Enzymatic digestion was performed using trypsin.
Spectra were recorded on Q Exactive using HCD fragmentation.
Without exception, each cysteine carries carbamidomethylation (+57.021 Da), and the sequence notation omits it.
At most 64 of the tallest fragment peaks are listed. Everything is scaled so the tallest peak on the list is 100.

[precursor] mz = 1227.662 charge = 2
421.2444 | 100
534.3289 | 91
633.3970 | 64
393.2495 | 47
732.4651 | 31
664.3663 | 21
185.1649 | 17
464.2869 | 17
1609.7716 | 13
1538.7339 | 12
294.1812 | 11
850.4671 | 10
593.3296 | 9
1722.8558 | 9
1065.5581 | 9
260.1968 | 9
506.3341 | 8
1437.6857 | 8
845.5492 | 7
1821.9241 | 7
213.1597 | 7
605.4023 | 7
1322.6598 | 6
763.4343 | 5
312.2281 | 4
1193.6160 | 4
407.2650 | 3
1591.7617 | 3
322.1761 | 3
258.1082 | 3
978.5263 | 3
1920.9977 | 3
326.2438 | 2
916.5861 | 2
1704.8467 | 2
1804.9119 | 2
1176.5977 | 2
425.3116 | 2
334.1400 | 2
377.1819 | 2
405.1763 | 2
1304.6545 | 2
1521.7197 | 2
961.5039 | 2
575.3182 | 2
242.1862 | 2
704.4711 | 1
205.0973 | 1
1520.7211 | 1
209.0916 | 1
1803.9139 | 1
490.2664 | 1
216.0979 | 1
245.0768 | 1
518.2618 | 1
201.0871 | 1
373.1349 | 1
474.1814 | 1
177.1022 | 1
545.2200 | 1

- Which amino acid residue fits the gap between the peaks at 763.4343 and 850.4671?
  They sit 87.0328 apart, and that matches serine (S) (residue mass 87.0320).

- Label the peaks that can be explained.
  260.1968 = y2 +LK, 407.2650 = y3 +F, 464.2869 = y4 +G, 593.3296 = y5 +E, 664.3663 = y6 +A, 763.4343 = y7 +V, 850.4671 = y8 +S, 978.5263 = y9 +Q, 1065.5581 = y10 +S, 1193.6160 = y11 +Q, 1322.6598 = y12 +E, 1437.6857 = y13 +D, 1538.7339 = y14 +T, 1609.7716 = y15 +A, 1722.8558 = y16 +L, 1821.9241 = y17 +V, 1920.9977 = y18 +V, 209.0916 = b2 +(-17.03)-QP, 322.1761 = b3 +L, 421.2444 = b4 +V, 534.3289 = b5 +L, 633.3970 = b6 +V, 732.4651 = b7 +V, 845.5492 = b8 +L, 916.5861 = b9 +A, 242.1862 = y2-H2O, 575.3182 = y5-H2O, 961.5039 = y9-NH3, 1176.5977 = y11-NH3, 1304.6545 = y12-H2O, 1520.7211 = y14-H2O, 1521.7197 = y14-NH3, 1591.7617 = y15-H2O, 1704.8467 = y16-H2O, 1803.9139 = y17-H2O, 1804.9119 = y17-NH3, 294.1812 = a3, 393.2495 = a4, 506.3341 = a5, 605.4023 = a6, 704.4711 = a7, 177.1022 = internal-GF-CO, 185.1649 = internal-LV-CO, 201.0871 = internal-AE, 205.0973 = internal-GF, 213.1597 = internal-LV, 216.0979 = internal-QS, 245.0768 = internal-DE, 258.1082 = internal-EQ, 312.2281 = internal-VLV, 326.2438 = internal-LVL, 334.1400 = internal-EGF, 373.1349 = internal-DEQ, 405.1763 = internal-AEGF, 425.3116 = internal-LVLV, 474.1814 = internal-TDEQ

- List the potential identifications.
  (-17.03)-QPLVLVVLATDEQSQSVAEGFLK
How sure: confident, 99%

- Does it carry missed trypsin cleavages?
  It has none.